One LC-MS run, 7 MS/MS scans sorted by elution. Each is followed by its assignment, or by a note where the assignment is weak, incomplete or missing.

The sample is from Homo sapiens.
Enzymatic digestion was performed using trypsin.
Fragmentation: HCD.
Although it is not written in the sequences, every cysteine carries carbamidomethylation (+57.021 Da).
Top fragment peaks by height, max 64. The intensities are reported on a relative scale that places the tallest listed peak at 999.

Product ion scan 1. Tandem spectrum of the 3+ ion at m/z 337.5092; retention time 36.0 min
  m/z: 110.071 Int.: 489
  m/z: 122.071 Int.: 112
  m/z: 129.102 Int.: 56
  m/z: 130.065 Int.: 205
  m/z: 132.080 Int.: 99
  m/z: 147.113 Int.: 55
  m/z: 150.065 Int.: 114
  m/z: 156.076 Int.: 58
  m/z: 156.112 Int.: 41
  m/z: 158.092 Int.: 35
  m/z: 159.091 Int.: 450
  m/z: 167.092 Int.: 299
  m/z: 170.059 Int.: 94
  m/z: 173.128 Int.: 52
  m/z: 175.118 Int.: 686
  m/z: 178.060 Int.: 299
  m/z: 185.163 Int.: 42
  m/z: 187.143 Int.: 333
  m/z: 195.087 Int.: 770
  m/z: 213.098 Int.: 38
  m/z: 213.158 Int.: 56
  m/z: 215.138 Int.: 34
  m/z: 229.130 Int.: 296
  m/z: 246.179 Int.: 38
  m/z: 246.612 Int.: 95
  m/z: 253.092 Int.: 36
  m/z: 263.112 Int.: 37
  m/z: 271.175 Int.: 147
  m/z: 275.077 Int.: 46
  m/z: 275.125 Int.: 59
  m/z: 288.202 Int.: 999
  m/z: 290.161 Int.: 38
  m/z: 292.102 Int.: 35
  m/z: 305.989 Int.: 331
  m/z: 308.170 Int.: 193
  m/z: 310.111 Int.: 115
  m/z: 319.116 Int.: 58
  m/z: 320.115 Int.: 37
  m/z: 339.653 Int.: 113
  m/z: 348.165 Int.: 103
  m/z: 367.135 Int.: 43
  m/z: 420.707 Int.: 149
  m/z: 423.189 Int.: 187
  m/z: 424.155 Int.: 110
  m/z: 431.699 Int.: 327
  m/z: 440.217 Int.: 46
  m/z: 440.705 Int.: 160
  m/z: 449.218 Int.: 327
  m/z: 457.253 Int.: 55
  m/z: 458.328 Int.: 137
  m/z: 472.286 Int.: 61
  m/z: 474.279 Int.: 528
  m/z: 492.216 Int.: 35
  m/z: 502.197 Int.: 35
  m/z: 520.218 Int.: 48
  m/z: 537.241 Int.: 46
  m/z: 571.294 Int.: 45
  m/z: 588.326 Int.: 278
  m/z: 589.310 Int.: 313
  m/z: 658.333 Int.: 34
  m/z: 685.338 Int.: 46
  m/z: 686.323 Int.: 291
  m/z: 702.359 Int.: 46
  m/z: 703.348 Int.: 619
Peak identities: [(110.071, "H immonium"), (158.092, "y1-NH3"), (159.091, "W immonium"), (167.092, "internal GH-CO"), (175.118, "y1"), (195.087, "internal GH"), (229.130, "y3-NH3(2+)"), (253.092, "internal HN[Deamidated]"), (271.175, "y2-NH3"), (288.202, "y2"), (290.161, "b3-H2O"), (308.170, "b3"), (310.111, "internal GHN[Deamidated]"), (367.135, "internal HN[Deamidated]N"), (420.707, "y6(2+)"), (424.155, "internal GHN[Deamidated]N"), (440.705, "y7-NH3(2+)"), (449.218, "y7(2+)"), (457.253, "y3-NH3"), (474.279, "y3"), (520.218, "b5-NH3"), (537.241, "b5"), (571.294, "y4-NH3"), (588.326, "y4"), (686.323, "y5-NH3"), (703.348, "y5")]
Likeliest peptide: LGHN[Deamidated]NWLR
Conf.: 80%
Not ruled out: LGHNN[Deamidated]WLR, 20%

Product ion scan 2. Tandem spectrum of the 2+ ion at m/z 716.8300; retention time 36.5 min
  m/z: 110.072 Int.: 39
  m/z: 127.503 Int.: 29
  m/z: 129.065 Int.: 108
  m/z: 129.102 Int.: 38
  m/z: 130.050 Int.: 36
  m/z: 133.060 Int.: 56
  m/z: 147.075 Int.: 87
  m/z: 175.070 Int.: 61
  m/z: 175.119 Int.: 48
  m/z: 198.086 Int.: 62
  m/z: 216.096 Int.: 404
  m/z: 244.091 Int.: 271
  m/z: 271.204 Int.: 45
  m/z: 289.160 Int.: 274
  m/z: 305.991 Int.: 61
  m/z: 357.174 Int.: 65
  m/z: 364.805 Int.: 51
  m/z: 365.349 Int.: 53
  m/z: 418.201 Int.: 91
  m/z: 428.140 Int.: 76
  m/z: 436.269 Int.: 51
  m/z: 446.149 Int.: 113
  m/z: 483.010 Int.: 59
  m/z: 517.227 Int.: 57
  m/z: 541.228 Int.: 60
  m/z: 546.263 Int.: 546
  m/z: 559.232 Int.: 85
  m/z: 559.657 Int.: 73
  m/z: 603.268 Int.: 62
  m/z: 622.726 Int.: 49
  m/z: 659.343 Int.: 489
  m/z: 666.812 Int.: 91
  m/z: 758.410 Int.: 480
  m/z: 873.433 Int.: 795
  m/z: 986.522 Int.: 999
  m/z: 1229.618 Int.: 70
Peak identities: [(175.070, "a2"), (175.119, "y1"), (216.096, "internal DQ-CO"), (244.091, "internal DQ"), (289.160, "y2"), (357.174, "internal DQL"), (418.201, "y3"), (428.140, "b4-H2O"), (446.149, "b4"), (546.263, "y4"), (559.232, "b5"), (659.343, "y5"), (758.410, "y6"), (873.433, "y7"), (986.522, "y8")]
Likeliest peptide: DSDQLDVIQENR as its M+1 isotope
Conf.: 90%

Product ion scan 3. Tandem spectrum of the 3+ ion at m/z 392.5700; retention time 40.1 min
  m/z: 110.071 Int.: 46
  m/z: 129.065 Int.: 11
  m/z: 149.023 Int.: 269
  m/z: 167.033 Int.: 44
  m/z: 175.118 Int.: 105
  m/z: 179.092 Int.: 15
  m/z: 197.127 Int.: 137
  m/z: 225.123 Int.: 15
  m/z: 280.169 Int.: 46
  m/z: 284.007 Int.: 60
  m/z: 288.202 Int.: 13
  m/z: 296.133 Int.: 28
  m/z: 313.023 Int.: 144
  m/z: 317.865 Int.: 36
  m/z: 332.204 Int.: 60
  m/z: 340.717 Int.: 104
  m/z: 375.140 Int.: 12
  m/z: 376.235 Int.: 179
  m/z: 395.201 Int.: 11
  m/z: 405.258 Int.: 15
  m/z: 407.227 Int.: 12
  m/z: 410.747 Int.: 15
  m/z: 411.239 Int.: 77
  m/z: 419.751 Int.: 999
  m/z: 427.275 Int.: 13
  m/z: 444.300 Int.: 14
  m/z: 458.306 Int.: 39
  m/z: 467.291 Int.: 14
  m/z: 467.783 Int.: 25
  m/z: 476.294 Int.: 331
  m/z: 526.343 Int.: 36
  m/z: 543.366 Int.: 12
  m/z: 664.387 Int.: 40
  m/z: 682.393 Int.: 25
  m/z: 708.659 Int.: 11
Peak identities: [(110.071, "H immonium"), (175.118, "y1"), (197.127, "a2"), (225.123, "b2"), (280.169, "y7(3+)"), (296.133, "internal SAH"), (317.865, "y8(3+)"), (332.204, "y5-NH3(2+)"), (340.717, "y5(2+)"), (376.235, "y6(2+)"), (395.201, "internal SAHV"), (407.227, "b4-H2O"), (410.747, "y7-H2O(2+)"), (411.239, "y7-NH3(2+)"), (419.751, "y7(2+)"), (427.275, "y3-NH3"), (444.300, "y3"), (467.291, "y8-H2O(2+)"), (467.783, "y8-NH3(2+)"), (476.294, "y8(2+)"), (526.343, "y4-NH3"), (543.366, "y4")]
Likeliest peptide: [Gln->pyro-Glu]-QLISAHVLRR
Conf.: 99%

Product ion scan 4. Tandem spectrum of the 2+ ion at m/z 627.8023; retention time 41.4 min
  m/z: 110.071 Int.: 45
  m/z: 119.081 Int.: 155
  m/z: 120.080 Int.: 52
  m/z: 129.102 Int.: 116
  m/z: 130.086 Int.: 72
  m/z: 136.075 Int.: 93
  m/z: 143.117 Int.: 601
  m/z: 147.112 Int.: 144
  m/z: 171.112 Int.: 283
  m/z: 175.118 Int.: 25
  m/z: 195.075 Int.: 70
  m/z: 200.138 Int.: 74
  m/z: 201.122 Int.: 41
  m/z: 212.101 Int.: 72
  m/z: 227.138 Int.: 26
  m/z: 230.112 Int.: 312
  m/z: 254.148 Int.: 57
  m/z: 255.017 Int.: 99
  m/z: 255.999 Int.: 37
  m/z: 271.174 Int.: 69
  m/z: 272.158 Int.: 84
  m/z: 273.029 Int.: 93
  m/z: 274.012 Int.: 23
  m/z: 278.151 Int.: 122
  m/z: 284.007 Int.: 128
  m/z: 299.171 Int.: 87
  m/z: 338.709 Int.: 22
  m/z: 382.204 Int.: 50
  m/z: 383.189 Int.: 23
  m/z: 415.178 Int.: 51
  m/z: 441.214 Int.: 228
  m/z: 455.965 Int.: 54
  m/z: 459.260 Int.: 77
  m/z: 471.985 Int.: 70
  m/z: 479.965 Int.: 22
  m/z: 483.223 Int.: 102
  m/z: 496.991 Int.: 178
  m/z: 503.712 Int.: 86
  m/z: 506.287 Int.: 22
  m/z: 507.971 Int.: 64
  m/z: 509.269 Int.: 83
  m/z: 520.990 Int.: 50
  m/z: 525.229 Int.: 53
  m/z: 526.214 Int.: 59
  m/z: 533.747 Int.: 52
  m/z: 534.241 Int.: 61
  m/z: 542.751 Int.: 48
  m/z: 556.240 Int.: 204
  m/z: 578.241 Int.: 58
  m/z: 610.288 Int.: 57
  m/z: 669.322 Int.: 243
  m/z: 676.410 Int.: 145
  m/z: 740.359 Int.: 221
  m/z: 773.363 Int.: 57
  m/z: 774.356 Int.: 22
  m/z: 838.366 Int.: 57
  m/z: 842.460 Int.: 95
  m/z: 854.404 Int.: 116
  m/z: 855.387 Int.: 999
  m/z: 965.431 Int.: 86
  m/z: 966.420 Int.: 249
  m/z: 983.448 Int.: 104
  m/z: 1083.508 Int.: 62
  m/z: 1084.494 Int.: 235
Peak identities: [(129.102, "y1-H2O"), (130.086, "y1-NH3"), (136.075, "Y immonium"), (143.117, "a2"), (147.112, "y1"), (171.112, "b2"), (212.101, "internal TQ-H2O"), (230.112, "internal TQ"), (254.148, "b3-H2O"), (272.158, "b3"), (278.151, "y2"), (382.204, "b4-H2O"), (383.189, "b4-NH3"), (415.178, "internal N[Deamidated]ALD"), (441.214, "y3"), (483.223, "y8-H2O(2+)"), (533.747, "y9-H2O(2+)"), (534.241, "y9-NH3(2+)"), (542.751, "y9(2+)"), (556.240, "y4"), (669.322, "y5"), (740.359, "y6"), (838.366, "y7-NH3"), (855.387, "y7"), (965.431, "y8-H2O"), (966.420, "y8-NH3"), (983.448, "y8"), (1084.494, "y9")]
Likeliest peptide: GITQN[Deamidated]ALDYMK
Conf.: 98%

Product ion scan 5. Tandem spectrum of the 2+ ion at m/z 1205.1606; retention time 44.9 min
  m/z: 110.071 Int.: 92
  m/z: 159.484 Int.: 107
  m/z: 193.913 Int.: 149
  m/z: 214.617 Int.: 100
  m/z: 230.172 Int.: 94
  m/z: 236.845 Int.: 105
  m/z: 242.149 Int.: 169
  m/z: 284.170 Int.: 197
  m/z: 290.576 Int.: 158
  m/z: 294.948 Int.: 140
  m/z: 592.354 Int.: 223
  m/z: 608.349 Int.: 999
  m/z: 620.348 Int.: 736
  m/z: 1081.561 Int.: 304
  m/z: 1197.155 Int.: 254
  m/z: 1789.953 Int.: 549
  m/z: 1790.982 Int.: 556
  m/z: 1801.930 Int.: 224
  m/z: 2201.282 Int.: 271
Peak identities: [(110.071, "H immonium"), (242.149, "b3"), (284.170, "y2"), (592.354, "a6"), (608.349, "y5"), (620.348, "b6"), (1081.561, "y10")]
Likeliest peptide: GLAIQHPGTQVLIGTDSIPNLHK
Conf.: 60%
Not ruled out: another sequence or form, 40%

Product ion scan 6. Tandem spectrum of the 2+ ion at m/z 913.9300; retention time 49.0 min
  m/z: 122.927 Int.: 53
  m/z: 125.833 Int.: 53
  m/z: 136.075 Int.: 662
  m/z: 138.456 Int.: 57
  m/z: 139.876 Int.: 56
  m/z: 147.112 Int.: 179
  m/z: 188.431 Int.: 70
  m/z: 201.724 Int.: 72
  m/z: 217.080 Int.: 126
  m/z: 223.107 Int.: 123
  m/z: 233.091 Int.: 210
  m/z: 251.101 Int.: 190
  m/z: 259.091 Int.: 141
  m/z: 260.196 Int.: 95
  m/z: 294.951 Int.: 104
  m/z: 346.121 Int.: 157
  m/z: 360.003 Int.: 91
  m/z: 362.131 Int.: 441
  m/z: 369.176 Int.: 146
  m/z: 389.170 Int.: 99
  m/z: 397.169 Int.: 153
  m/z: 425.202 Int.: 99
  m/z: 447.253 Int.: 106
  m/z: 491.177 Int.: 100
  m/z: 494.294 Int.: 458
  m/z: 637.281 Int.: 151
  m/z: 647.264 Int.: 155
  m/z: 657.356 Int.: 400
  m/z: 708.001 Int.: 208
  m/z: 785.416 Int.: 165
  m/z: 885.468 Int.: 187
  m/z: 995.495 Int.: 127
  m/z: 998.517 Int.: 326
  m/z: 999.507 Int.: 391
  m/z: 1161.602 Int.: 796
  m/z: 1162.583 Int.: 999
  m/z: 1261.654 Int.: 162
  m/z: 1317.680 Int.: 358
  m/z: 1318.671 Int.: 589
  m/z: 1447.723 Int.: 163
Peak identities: [(136.075, "Y immonium"), (147.112, "y1"), (217.080, "internal SE"), (223.107, "a2"), (233.091, "b2-H2O"), (251.101, "b2"), (259.091, "internal EE"), (260.196, "y2"), (346.121, "internal SEE"), (362.131, "b3-H2O"), (491.177, "b4-H2O"), (494.294, "y4"), (647.264, "b6-H2O"), (657.356, "y5"), (785.416, "y6"), (999.507, "y8"), (1162.583, "y9"), (1261.654, "y10"), (1318.671, "y11"), (1447.723, "y12")]
Likeliest peptide: YSEEGVYN[Deamidated]VQYSFIK
Conf.: 55%
Not ruled out: YSEEGVYNVQ[Deamidated]YSFIK, 25%; YSEEGVYNVQYSFIK as its M+1 isotope, 10%

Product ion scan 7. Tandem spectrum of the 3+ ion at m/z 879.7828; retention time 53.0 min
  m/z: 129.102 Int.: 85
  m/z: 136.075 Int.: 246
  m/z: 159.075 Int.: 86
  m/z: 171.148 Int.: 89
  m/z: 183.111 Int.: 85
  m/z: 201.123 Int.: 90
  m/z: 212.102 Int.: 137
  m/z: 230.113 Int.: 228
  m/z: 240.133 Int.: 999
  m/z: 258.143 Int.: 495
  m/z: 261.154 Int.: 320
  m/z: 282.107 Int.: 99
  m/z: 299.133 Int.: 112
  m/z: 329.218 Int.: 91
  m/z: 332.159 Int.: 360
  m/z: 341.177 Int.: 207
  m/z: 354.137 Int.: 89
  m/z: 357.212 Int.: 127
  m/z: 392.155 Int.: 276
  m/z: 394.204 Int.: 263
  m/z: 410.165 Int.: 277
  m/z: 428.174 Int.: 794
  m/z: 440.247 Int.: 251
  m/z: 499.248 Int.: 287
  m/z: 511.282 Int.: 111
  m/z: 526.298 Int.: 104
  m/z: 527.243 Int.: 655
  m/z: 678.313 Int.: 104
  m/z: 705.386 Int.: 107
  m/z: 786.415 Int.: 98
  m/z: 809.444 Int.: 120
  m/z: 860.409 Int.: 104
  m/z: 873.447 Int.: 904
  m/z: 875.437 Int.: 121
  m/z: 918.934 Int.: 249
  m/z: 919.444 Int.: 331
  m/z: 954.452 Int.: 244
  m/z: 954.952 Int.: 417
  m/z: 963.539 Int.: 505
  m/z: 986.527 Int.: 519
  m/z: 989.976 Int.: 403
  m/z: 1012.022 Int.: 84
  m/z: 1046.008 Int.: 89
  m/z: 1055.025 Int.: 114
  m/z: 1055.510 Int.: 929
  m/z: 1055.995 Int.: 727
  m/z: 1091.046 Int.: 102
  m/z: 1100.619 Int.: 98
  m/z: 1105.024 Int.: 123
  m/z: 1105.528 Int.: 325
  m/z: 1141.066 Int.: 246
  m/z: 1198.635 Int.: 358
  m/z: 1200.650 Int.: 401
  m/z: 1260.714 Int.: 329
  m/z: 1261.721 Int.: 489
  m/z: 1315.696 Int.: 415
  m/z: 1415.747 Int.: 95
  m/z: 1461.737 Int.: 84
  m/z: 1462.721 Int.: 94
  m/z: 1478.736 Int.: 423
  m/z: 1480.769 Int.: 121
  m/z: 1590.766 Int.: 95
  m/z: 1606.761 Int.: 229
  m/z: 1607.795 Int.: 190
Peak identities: [(129.102, "y1-H2O"), (136.075, "Y immonium"), (159.075, "b2"), (240.133, "b3-H2O"), (258.143, "b3"), (329.218, "a4"), (357.212, "b4"), (440.247, "b5-H2O"), (511.282, "b6-H2O"), (526.298, "y4"), (786.415, "y6"), (809.444, "y7-CH4SO"), (873.447, "y7"), (986.527, "y8"), (1046.008, "y19-H2O(2+)"), (1055.025, "y19(2+)"), (1141.066, "y21(2+)"), (1200.650, "y10"), (1315.696, "y11"), (1461.737, "y12-NH3"), (1478.736, "y12")]
Likeliest peptide: ASVVTASSGSALQYDTLISLM[Oxidation]EHLK
Conf.: 90%